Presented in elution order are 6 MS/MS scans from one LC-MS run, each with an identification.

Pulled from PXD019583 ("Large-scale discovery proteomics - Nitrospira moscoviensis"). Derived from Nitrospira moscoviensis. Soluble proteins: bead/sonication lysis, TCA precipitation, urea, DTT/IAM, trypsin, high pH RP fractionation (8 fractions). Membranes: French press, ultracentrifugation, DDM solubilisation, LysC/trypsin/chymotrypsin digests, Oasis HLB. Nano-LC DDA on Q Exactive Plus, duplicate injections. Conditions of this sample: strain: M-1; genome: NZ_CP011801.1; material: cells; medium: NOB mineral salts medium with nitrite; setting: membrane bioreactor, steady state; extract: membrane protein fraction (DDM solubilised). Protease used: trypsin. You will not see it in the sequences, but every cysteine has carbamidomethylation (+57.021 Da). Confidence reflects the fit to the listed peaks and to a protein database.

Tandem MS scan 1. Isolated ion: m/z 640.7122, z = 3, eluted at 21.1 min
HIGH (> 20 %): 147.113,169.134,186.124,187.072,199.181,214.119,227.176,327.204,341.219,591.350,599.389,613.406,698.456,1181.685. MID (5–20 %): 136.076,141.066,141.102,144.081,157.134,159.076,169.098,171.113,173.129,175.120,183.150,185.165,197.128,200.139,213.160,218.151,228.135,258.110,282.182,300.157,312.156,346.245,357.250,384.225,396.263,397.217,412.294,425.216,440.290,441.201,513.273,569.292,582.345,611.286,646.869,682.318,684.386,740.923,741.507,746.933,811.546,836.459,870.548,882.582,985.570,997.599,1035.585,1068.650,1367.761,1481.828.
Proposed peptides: {"LINVLGEPVDEKGPIKAK": "secure"}
Monoisotopic mass: 1919.1092 Da; Share of listed intensity explained: 74%; Bond coverage: 12 of 17; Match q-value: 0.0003; Protein: ATP synthase subunit beta (atpD, A0A0K2G7Z8); Precursor neutral mass: 1919.115 Da
Peak identities: 147.113 y1, 159.076 internal GE-CO, 169.134 internal PV-CO, 171.113 internal LG, 185.165 internal VL-CO, 186.124 internal KG, 187.072 internal GE, 197.128 internal PV, 199.181 a2, 200.139 y2-H2O, 213.160 internal VL, 214.119 internal NV, 218.151 y2, 227.176 b2, 228.135 internal IN, 300.157 internal LGE, 312.156 internal PVD, 327.204 internal INV, 341.219 b3, 346.245 y3, 384.225 internal NVLG, 396.263 internal KGPI, 412.294 a4, 440.290 b4, 441.201 internal EPVD, 569.292 internal PVDEK, 582.345 y11-H2O^2+, 591.350 y11^2+, 613.406 y6, 646.869 y12-H2O^2+, 684.386 y13^2+, 740.923 y14^2+, 741.507 y7, 870.548 y8, 985.570 y9, 1181.685 y11, 1367.761 y13

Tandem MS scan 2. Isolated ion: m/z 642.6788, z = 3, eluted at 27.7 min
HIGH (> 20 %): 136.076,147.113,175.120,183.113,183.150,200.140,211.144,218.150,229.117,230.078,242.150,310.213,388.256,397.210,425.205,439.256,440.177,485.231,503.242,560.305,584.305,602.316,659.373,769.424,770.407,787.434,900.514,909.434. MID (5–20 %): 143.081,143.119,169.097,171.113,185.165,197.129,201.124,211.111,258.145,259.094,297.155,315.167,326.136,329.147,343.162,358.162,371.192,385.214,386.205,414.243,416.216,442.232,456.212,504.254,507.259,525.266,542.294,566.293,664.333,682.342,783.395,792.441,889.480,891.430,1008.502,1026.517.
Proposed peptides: {"(-17.03)-QVDVKETGSVIQVGDGIAK": "secure"}
Monoisotopic mass: 1925.0106 Da; Share of listed intensity explained: 58%; Bond coverage: 12 of 18; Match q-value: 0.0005; Protein: ATP synthase subunit alpha (atpA, A0A0K2G725); Precursor neutral mass: 1925.015 Da
Peak identities: 143.119 internal GI-CO, 147.113 y1, 171.113 internal GI, 183.113 a2, 200.140 y2-H2O, 201.124 y2-NH3, 211.111 b2, 218.150 y2, 230.078 internal GDG, 242.150 internal IQ, 258.145 internal KE, 326.136 b3, 329.147 internal VGDG, 343.162 internal GDGI, 385.214 y8-H2O^2+, 388.256 y4, 397.210 a4, 416.216 internal KETG, 425.205 b4, 542.294 y6-H2O, 560.305 y6, 659.373 y7, 664.333 b6-H2O, 682.342 b6, 769.424 y8-H2O, 770.407 y8-NH3, 783.395 b7, 787.434 y8, 792.441 y16-NH3^2+, 900.514 y9, 909.434 b9-H2O, 1008.502 b10-H2O, 1026.517 b10

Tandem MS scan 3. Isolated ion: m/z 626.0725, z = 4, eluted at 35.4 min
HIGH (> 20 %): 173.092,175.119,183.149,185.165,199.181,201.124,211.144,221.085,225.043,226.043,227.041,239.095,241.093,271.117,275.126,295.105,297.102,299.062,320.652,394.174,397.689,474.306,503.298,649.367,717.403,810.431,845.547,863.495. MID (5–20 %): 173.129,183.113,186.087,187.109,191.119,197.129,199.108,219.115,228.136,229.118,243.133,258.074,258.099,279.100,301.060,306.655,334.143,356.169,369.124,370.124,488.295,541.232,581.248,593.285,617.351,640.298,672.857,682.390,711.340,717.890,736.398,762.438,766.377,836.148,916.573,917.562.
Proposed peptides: {"HHHEVATAGQAEIDIRFDSLVR": "probable"}
Monoisotopic mass: 2500.2571 Da; Share of listed intensity explained: 30%; Bond coverage: 10 of 21; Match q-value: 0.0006; Protein: Glutamine synthetase (glnA, A0A0K2G9R8); Precursor neutral mass: 2500.261 Da
Peak identities: 175.119 y1, 271.117 b4^2+, 275.126 b2, 320.652 b5^2+, 356.169 b6^2+, 394.174 b3-H2O, 397.689 b7-H2O^2+, 474.306 y4, 503.298 y8^2+, 541.232 b4, 617.351 y10^2+, 640.298 b5, 672.857 y11-H2O^2+, 711.340 b6, 717.403 y12^2+, 736.398 y6

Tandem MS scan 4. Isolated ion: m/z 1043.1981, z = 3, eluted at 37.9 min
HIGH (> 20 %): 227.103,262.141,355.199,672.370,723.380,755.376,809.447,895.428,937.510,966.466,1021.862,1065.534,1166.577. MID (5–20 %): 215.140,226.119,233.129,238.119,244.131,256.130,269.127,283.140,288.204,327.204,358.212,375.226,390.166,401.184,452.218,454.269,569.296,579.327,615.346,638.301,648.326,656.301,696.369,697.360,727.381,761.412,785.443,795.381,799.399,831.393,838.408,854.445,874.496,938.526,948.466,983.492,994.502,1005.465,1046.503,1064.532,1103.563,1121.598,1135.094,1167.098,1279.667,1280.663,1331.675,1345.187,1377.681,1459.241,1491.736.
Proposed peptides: {"(-17.03)-QVAGTLRLDLAQYREM(+15.99)AAFAQFGSELDK": "probable"}
Monoisotopic mass: 3126.5444 Da; Share of listed intensity explained: 17%; Bond coverage: 8 of 27; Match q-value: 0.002; Protein: ATP synthase subunit alpha (atpA, A0A0K2G725); Precursor neutral mass: 3126.572 Da
Peak identities: 244.131 y2-H2O, 262.141 y2, 355.199 b7^2+, 375.226 y3, 648.326 y6, 795.381 y7, 937.510 b9, 994.502 y9, 1021.862 p-CH4SO^3+, 1167.098 b21^2+, 1459.241 y26^2+

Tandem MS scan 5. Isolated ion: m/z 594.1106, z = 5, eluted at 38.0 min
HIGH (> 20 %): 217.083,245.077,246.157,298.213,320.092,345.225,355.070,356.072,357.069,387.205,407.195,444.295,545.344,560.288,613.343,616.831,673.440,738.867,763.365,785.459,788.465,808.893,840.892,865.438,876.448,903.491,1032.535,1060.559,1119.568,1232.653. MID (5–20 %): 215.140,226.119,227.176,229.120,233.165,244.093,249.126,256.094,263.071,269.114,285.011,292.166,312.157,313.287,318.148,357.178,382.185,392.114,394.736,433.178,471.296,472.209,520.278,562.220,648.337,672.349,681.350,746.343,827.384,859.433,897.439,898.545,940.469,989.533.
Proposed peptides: {"YKDLQDIIAILGM(+15.99)DELSEDDKTVVAR": "secure"}
Monoisotopic mass: 2965.4954 Da; Share of listed intensity explained: 71%; Bond coverage: 21 of 25; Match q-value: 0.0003; Protein: ATP synthase subunit beta (atpD, A0A0K2G7Z8); Precursor neutral mass: 2965.517 Da
Peak identities: 217.083 internal SE, 227.176 internal II, 229.120 internal DL, 244.093 internal QD, 245.077 internal DE, 246.157 y2, 263.071 internal M(+15.99)D, 292.166 b2, 298.213 internal IIA, 318.148 internal LGM(+15.99), 320.092 internal GM(+15.99)D, 345.225 y3, 357.178 internal DLQ, 382.185 b6^2+, 392.114 internal M(+15.99)DE, 394.736 y7^2+, 407.195 b3, 433.178 internal LGM(+15.99)D, 444.295 y4, 520.278 b4, 545.344 y5, 560.288 y10^2+, 616.831 y11^2+, 648.337 b5, 672.349 y12-H2O^2+, 673.440 y6, 681.350 y12^2+, 738.867 y13^2+, 746.343 b6-NH3, 763.365 b6, 788.465 y7, 808.893 y15-CH4SO^2+, 840.892 y15^2+, 865.438 y16-CH4SO^2+, 876.448 b7, 897.439 y16^2+, 903.491 y8, 989.533 b8, 1032.535 y9, 1119.568 y10, 1232.653 y11

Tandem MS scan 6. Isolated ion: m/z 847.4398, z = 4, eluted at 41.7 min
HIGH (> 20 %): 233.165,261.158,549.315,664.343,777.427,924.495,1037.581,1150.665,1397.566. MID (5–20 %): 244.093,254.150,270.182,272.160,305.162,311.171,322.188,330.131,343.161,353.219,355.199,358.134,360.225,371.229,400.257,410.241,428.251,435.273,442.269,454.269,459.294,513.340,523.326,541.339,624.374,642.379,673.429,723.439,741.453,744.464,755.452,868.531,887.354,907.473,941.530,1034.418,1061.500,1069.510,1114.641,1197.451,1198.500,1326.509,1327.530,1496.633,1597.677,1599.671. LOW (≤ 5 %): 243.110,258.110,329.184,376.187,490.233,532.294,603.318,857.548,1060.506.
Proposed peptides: {"VGLTGLTVAEYFRDEENQDVLLFIDNIFR": "secure"}
Monoisotopic mass: 3385.7194 Da; Share of listed intensity explained: 75%; Bond coverage: 16 of 28; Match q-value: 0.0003; Protein: ATP synthase subunit beta (atpD, A0A0K2G7Z8); Precursor neutral mass: 3385.730 Da
Peak identities: 233.165 internal LF-CO, 243.110 internal NQ, 244.093 internal EN, 254.150 internal GLT-H2O, 261.158 internal LF, 270.182 b3, 272.160 internal GLT, 305.162 y2-NH3, 322.188 y2, 329.184 internal GLTG, 343.161 internal QDV, 353.219 b4-H2O, 358.134 internal NQD, 371.229 b4, 376.187 internal FID, 400.257 a5, 410.241 b5-H2O, 428.251 b5, 435.273 y3, 490.233 internal FIDN, 513.340 a6, 523.326 b6-H2O, 532.294 y4-NH3, 541.339 b6, 549.315 y4, 624.374 b7-H2O, 642.379 b7, 664.343 y5, 723.439 b8-H2O, 741.453 b8, 777.427 y6, 907.473 y7-NH3, 924.495 y7, 941.530 b10, 1037.581 y8, 1060.506 b19-H2O^2+, 1069.510 b19^2+, 1150.665 y9